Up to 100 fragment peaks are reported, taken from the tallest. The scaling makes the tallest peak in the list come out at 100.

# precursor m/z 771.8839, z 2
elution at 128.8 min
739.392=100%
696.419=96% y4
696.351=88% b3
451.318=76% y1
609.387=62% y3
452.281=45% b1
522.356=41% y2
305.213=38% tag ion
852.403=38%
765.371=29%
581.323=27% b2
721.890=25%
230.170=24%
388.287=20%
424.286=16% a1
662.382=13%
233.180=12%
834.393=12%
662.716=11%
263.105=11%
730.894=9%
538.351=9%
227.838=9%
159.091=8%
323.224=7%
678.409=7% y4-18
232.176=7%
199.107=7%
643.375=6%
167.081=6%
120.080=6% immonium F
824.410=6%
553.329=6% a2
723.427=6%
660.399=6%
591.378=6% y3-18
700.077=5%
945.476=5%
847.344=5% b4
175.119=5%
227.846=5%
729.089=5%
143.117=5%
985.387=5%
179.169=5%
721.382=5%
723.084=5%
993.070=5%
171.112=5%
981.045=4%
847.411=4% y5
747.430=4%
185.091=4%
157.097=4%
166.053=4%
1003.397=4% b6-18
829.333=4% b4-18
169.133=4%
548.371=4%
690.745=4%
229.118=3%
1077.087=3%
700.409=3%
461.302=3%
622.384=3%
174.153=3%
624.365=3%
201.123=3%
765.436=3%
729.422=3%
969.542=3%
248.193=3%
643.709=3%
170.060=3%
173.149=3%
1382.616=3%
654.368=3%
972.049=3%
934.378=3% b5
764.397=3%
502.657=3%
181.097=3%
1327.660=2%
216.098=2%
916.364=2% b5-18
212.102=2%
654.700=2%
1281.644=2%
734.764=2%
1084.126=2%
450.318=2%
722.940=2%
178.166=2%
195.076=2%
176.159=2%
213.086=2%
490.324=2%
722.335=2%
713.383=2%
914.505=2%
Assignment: (+304.21)-FEDC(+47.98)SSAK(+304.21), fairly high
Modified residues: a TMTpro tag on the N-terminus, trioxidation on C4 and a TMTpro tag on K8 | Share of listed intensity explained: 48% | Bond coverage: 7 of 7 | From protein: ATP-dependent RNA helicase DHX15 (DHX15, O43143) | Position in protein: 223-230 | Organism: Homo sapiens | Measured neutral mass: 1541.753 Da | Residues the ladder does not order: none

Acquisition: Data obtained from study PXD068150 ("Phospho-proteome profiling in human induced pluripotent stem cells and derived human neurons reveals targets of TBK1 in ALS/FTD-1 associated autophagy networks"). Organism: Homo sapiens. The sample: method: TMTpro 18-plex, Orbitrap HCD MS2. Enzyme: trypsin. Ion dissociation was performed by HCD.